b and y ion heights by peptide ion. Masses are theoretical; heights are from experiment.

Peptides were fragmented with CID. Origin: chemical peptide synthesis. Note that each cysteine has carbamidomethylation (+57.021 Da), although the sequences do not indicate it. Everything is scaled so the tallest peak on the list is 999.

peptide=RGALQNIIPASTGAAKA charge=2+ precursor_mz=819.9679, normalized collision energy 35
285.17 = 2 (b3)
289.19 = 15 (y3)
360.22 = 8 (y4)
387.21 = 1 (y9^2)
398.25 = 7 (b4)
417.25 = 18 (y5)
433.76 = 8 (b8^2)
443.75 = 1 (y10^2)
482.29 = 5 (b9^2)
500.30 = 2 (y11^2)
518.29 = 30 (y6)
526.31 = 12 (b5)
557.32 = 12 (y12^2)
561.32 = 11 (b11^2)
605.33 = 40 (y7)
621.35 = 2 (y13^2)
640.35 = 46 (b6)
640.36 = 46 (b13^2)
675.88 = 41 (b14^2)
676.36 = 41 (y8)
711.40 = 34 (b15^2)
713.41 = 14 (y15^2)
741.92 = 6 (y16^2)
753.44 = 145 (b7)
773.42 = 409 (y9)
775.44 = 51 (b16^2)
866.52 = 999 (b8)
886.50 = 55 (y10)
963.57 = 14 (b9)
999.58 = 7 (y11)
1034.61 = 103 (b10)
1113.63 = 9 (y12)
1121.64 = 67 (b11)
1222.69 = 58 (b12)
1241.68 = 1 (y13)
1279.71 = 40 (b13)
1350.75 = 140 (b14)
1354.77 = 2 (y14)
1421.79 = 249 (b15)
1425.81 = 1 (y15)
1482.83 = 4 (y16)

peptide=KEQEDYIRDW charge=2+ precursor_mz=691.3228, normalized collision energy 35
205.10 = 8 (y1)
258.14 = 45 (b2)
315.64 = 1 (b5^2)
320.12 = 23 (y2)
386.20 = 22 (b3)
397.17 = 2 (b6^2)
434.20 = 5 (y6^2)
453.71 = 2 (b7^2)
476.23 = 242 (y3)
498.72 = 25 (y7^2)
515.25 = 40 (b4)
589.28 = 999 (b9^2)
589.31 = 999 (y4)
627.28 = 5 (y9^2)
630.27 = 302 (b5)
752.37 = 596 (y5)
793.34 = 51 (b6)
867.40 = 326 (y6)
906.42 = 95 (b7)
996.44 = 238 (y7)
1062.52 = 16 (b8)
1124.50 = 361 (y8)
1177.55 = 12 (b9)
1253.54 = 395 (y9)

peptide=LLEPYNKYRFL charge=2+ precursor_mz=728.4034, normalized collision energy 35
227.18 = 44 (b2)
279.17 = 11 (y2)
356.22 = 29 (b3)
363.72 = 2 (y5^2)
420.74 = 19 (y6^2)
435.27 = 58 (y3)
453.27 = 4 (b4)
502.27 = 35 (y7^2)
511.27 = 1 (b8^2)
550.80 = 999 (y8^2)
589.32 = 153 (b9^2)
598.33 = 200 (y4)
615.32 = 128 (y9^2)
616.33 = 44 (b5)
662.86 = 85 (b10^2)
671.86 = 115 (y10^2)
730.38 = 2 (b6)
840.47 = 114 (y6)
858.47 = 11 (b7)
1003.54 = 55 (y7)
1021.54 = 20 (b8)
1100.59 = 530 (y8)
1177.64 = 6 (b9)
1229.63 = 85 (y9)
1324.70 = 1 (b10)
1342.72 = 2 (y10)

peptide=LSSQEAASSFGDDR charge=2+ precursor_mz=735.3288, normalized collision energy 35
288.16 = 7 (b3)
290.15 = 270 (y2)
392.17 = 6 (y7^2)
405.17 = 172 (y3)
416.21 = 63 (b4)
462.19 = 320 (y4)
463.20 = 61 (y9^2)
545.26 = 119 (b5)
591.75 = 42 (y11^2)
609.26 = 362 (y5)
616.29 = 142 (b6)
635.27 = 184 (y12^2)
678.79 = 57 (y13^2)
687.33 = 265 (b7)
696.29 = 525 (y6)
774.36 = 89 (b8)
783.33 = 999 (y7)
854.36 = 700 (y8)
861.39 = 76 (b9)
925.40 = 585 (y9)
1008.46 = 85 (b10)
1054.44 = 273 (y10)
1065.48 = 63 (b11)
1180.51 = 106 (b12)
1182.50 = 31 (y11)
1269.53 = 49 (y12)
1295.54 = 47 (b13)
1356.57 = 8 (y13)